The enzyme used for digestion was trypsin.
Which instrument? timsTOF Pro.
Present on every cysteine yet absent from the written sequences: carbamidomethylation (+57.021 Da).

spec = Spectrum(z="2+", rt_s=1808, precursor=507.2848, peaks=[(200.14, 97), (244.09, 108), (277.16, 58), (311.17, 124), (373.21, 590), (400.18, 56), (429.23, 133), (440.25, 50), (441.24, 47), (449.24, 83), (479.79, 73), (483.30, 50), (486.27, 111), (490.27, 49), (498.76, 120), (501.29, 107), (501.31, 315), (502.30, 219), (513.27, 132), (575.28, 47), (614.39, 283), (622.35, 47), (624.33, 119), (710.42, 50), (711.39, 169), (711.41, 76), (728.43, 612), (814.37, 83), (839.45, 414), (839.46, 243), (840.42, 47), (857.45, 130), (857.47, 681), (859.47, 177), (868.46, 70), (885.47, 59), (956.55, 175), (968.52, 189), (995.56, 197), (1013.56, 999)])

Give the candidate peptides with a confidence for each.
GVENLKPEK
Estimated confidence: 0.99

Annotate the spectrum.
373.21 [y3], 501.31 [y4], 614.39 [y5], 728.43 [y6], 857.47 [y7], 429.23 [y7++], 956.55 [y8], 400.18 [b4], 513.27 [b5], 483.30 [y4-H2O], 710.42 [y6-H2O], 711.41 [y6-NH3], 839.46 [y7-H2O], 624.33 [b6-NH3], 1013.56 [p]